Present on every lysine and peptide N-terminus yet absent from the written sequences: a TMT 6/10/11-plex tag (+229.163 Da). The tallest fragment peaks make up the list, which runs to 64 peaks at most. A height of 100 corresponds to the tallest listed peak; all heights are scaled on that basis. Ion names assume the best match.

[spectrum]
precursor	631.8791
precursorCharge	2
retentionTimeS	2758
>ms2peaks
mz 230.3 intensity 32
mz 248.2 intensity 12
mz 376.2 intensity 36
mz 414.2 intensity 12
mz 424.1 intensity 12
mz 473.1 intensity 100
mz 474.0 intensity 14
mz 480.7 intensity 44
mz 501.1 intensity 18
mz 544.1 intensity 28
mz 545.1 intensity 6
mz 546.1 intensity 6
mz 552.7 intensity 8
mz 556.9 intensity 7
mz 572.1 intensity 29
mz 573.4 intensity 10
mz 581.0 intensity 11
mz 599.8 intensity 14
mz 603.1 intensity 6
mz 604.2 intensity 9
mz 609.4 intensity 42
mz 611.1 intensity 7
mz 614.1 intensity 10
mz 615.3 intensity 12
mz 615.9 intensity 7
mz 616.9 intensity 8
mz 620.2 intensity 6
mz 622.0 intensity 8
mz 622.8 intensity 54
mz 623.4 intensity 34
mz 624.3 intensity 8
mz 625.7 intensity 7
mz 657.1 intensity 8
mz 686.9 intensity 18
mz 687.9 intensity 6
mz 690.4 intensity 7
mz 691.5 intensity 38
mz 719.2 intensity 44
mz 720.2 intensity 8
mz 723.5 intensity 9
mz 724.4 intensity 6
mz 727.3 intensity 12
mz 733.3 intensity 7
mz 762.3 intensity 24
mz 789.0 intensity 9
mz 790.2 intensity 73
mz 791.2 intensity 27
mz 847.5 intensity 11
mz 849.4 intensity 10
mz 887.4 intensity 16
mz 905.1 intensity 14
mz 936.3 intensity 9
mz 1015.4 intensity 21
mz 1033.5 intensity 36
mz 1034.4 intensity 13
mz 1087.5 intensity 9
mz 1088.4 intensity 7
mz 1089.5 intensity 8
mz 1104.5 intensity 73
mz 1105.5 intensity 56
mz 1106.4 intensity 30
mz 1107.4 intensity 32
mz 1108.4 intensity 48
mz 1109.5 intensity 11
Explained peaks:
| m/z | ion |
|---|---|
| 376.2 | y1 |
| 414.2 | b2 |
| 473.1 | y2 or a3 |
| 501.1 | b3 |
| 544.1 | y3 |
| 545.1 | y3 iso1 |
| 572.1 | b4 |
| 622.8 | prec-18(2+) |
| 719.2 | b5 |
| 720.2 | b5 iso1 |
| 762.3 | y5 |
| 790.2 | b6 |
| 791.2 | b6 iso1 |
| 849.4 | y6 |
| 887.4 | b7 |
| 936.3 | y7 |
Possible identities: {"PSSAFAPK": "99%"}
Chemical formula: C53[13C]8H97N11[15N]2O15
Calculated monoisotopic mass: 1261.7436 Da
Mass error: +0.0 ppm
Matched intensity: 37%
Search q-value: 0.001
Protein: Cytoplasmic polyadenylation element-binding protein 4 (CPEB4, Q17RY0)
Residues: 351-358
Taxon: Homo sapiens
Measured neutral mass: 1261.744 Da

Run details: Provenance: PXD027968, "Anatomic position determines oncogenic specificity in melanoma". Derived from Homo sapiens. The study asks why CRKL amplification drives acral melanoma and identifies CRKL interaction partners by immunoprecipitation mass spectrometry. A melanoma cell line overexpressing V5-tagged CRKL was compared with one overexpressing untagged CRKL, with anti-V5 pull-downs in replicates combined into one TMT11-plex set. Conditions of this sample: strain: WM3918; material: melanoma cells; genotype: CRKL overexpression; extract: anti-V5 immunoprecipitation; multiplexed groups: V5-tagged CRKL bait (6 replicates) and untagged CRKL control (5 replicates). Protease for the digest: trypsin. Instrument = Orbitrap Fusion Lumos; fragmentation = CID. Fragments were measured at unit resolution, so match them within 0.5 m/z.